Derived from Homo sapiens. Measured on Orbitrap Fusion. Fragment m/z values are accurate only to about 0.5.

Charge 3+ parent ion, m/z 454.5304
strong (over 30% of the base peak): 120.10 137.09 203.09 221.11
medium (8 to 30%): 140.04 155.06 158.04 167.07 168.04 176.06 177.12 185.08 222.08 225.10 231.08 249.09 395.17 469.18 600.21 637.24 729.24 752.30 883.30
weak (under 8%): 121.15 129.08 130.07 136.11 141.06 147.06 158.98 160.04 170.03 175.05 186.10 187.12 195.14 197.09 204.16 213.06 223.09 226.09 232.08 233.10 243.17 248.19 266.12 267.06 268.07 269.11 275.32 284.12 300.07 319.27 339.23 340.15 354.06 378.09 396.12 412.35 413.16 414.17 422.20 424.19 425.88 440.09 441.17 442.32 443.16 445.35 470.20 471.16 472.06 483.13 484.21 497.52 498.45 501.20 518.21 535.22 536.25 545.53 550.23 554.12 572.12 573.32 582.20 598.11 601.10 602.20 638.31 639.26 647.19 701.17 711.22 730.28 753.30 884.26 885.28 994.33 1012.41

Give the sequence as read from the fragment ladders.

Precursor m/z 454.5304 at 3+ works out to 1360.569 Da neutral mass.

From the C-terminus, the y series, with water plus one proton (19.018) as its origin:
y ion 155.06: +136.04 = residues left unassigned
y ion 284.12: +129.06 = E
y ion 413.16: +129.04 = E
y ion 550.23: +137.07 = H
y ion 637.24: +87.01 = S
y ion 752.30: +115.06 = D
y ion 883.30: +131.00 = M
y ion 1012.41: +129.11 = E
From the final y ion to the whole peptide (MH+): 349.17 = a gap that may be W + Y (this step gives no order)

These steps get as far as {349.17}EMDSHEE{136.04}, leaving the gaps open.

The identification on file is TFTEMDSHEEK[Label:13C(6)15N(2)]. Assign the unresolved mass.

349.17: TFT, 349.164 by calculation
136.04: K[Label:13C(6)15N(2)], 136.109 by calculation
Total: 1360.570 Da calculated, 1360.569 Da from the precursor.

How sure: almost certain
Assignments: 221.11: a(2); 120.10: imm(F); 137.09: y(1)-H2O; 231.08: b(2)-H2O; 883.30: y(7); 752.30: y(6); 637.24: y(5); 395.17: y(3)-H2O; 155.06: y(1); 249.09: b(2); 884.26: y(7) 13C; 638.31: y(5) 13C; 266.12: y(2)-H2O; 413.16: y(3); 550.23: y(4); 284.12: y(2); 753.30: y(6) 13C; 1012.41: y(8)